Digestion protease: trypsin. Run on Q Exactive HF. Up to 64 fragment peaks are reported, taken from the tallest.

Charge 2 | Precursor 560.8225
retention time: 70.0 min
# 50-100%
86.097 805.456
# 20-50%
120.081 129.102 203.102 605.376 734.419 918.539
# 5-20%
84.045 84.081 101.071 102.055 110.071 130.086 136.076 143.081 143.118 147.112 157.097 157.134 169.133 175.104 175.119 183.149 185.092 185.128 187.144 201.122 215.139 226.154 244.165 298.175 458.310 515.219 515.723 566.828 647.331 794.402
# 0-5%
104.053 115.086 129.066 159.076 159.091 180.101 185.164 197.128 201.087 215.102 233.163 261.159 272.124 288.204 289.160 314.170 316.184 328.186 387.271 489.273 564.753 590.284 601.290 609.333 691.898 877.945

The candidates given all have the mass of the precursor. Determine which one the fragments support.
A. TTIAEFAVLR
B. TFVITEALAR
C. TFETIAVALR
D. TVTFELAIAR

A. Number of matched b and y ions: 10 for A, 1 for B, 3 for C and 2 for D.

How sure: 0.99
Annotation: Imm-L/I = 86.097, y(7)+ = 805.456, Imm-F = 120.081, y(8)+ = 918.539, b(2)+ = 203.102, y(6)+ = 734.419, y(5)+ = 605.376, b(3)-H2O+ = 298.175, b(2)-H2O+ = 185.092, int(TI-CO) = 187.144, y(1)+ = 175.119, Imm-E = 102.055, y(4)+ = 458.310, int(IA) = 185.128, int(IA-CO) = 157.134, Imm-E-H2O = 84.045, int(TI) = 215.139, int(AE) = 201.087, y(2)+ = 288.204, b(3)+ = 316.184, int(TI-H2O) = 197.128, int(IAE) = 314.170, y(3)+ = 387.271